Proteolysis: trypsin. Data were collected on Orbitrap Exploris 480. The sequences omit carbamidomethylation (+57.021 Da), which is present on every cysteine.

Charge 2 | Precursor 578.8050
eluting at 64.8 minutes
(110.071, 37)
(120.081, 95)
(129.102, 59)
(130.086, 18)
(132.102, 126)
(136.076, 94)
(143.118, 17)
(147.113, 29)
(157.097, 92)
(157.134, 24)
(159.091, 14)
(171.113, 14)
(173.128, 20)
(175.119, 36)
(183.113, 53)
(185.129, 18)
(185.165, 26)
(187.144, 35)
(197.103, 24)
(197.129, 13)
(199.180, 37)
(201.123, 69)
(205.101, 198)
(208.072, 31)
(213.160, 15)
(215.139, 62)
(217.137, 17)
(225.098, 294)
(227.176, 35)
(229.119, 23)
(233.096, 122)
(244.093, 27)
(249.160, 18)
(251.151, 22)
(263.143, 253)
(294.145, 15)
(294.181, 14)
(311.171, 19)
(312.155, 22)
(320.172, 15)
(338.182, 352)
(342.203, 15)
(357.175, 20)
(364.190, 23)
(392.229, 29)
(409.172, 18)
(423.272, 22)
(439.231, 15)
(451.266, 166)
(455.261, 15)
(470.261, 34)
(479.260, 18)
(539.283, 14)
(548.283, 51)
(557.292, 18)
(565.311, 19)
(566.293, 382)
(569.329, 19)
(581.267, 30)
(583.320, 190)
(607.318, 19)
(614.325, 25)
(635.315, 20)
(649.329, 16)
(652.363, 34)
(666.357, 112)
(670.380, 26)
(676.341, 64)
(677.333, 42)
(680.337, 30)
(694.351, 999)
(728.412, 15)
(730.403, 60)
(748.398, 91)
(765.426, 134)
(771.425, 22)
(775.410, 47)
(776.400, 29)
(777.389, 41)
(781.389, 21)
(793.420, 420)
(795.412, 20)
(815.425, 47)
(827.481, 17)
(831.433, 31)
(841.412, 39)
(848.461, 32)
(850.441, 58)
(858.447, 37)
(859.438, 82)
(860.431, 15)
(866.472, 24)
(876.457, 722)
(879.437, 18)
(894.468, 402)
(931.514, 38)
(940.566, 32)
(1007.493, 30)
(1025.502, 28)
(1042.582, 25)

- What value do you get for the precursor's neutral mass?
  The value is 1155.595 Da, the product of (m/z − 1.00728) and 2.

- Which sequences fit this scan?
  SHLLDQVTML
Match confidence: almost certain, 99%
Alternative assignments: n/a

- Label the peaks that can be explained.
  694.35: b6
876.46: b8-H2O
793.42: b7
894.47: b8
566.29: b5
338.18: b3
225.10: b2
263.14: y2
205.10: int TM-CO
451.27: b4
765.43: a7
132.10: y1
233.10: int TM
666.36: a6
201.12: int VT
676.34: b6-H2O
183.11: int VT-H2O
548.28: b5-H2O
775.41: b7-H2O
110.07: immonium H
199.18: int LL-CO
227.18: int LL
470.26: int LLDQ
1007.49: b9-H2O
776.40: b7-NH3
1025.50: b9
244.09: int DQ
866.47: a8
197.10: a2
229.12: int LD
364.19: y3
423.27: a4
251.15: int HL
357.18: int LDQ
173.13: int VT-CO
479.26: int HLLD
320.17: b3-H2O
342.20: int LLD

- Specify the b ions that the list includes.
  b2, b3, b4, b5, b6, b7, b8 and b9.

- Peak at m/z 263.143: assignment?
  At m/z 263.143: y2, corresponding to the last 2 residues (ML), charge 1+.

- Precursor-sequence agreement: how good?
  Taking 578.8052 as the calculated m/z, the error equals -0.3 ppm.

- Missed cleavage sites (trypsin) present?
  No missed sites.